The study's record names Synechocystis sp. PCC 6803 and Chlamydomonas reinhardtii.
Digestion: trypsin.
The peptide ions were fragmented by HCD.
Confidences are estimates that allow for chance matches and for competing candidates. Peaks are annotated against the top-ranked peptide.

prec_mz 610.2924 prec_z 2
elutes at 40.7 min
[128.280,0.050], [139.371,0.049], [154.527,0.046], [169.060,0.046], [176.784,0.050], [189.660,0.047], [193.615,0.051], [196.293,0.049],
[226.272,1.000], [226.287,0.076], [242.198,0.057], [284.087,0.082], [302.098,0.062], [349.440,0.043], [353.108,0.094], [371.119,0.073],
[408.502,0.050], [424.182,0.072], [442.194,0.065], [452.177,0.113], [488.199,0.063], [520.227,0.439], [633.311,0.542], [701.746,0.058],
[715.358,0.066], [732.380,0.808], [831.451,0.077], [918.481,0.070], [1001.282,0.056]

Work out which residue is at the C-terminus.
R (arginine).

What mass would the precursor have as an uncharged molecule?
With 1.00728 as the proton mass, (m/z − 1.00728) × 2 = 1218.570 Da.

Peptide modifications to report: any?
Yes, namely carbamidomethylation on C10.

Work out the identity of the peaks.
520.227 → y_4
633.311 → y_5 +I
732.380 → y_6 +V
831.451 → y_7 +V
918.481 → y_8 +S
302.098 → b_3 +EGD
488.199 → b_5 +SV
715.358 → y_6-NH3
169.060 → b_2-H2O
284.087 → b_3-H2O
371.119 → b_4-H2O

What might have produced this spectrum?
1) EGDSVVIGQC[+57.0215]R (prob. 99%)